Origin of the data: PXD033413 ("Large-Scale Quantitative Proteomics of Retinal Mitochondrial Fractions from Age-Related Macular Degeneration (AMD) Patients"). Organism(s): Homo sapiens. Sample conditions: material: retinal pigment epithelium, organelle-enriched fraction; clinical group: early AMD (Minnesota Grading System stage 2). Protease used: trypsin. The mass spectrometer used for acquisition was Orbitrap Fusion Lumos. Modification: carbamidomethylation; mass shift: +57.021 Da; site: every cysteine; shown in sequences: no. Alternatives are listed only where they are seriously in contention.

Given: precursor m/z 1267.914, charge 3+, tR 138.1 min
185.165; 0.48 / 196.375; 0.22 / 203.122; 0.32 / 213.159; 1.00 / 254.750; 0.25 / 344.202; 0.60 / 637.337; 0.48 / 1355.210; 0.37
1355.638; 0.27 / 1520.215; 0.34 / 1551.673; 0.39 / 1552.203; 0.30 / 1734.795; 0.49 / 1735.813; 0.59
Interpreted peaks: y5 at 637.337 | y14 at 1734.795 | b2 +VL at 213.159 | b3 +M at 344.202 | a2 at 185.165 | y14 isotope at 1735.813
Putative IDs:
- VLMVEEPSM[Oxidation]NLEWLYGCPPPYHTFEEPVYMK	60%